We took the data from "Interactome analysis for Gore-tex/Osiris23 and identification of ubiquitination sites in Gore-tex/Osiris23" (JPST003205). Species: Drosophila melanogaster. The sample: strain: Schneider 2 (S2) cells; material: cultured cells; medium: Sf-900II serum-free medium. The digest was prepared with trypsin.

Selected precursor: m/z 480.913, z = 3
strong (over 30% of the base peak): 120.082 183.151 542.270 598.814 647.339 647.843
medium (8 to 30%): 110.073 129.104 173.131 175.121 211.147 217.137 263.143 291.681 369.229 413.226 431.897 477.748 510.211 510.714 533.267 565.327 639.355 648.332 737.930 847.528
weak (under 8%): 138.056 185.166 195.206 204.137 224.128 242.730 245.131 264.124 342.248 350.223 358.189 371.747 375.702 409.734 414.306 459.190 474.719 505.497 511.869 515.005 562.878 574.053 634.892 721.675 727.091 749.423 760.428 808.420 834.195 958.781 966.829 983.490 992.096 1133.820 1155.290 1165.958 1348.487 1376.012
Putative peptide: FPIEENEGRPPR - high
Modifications: none
Formula: C63H97N19O20
Matched intensity: 58%
Bond coverage: 8 of 11
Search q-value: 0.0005
Source protein: Pinin, isoform B (Pnn, A8JQW3)
Residues: 92-103
Taxon: Drosophila melanogaster
Fragment assignments: 120.082 (imm(F)), 175.121 (y1), 183.151 (internal-PI-CO), 211.147 (internal-PI), 217.137 (a2), 245.131 (b2), 291.681 (y5++), 369.229 (y3), 413.226 (y7++), 431.897 (y11+++), 477.748 (y8++), 533.267 (y9-H2O++), 542.270 (y9++), 565.327 (y5-NH3), 598.814 (y10++), 647.339 (y11++), 647.843 (y11++ 13C), 808.420 (y7-NH3)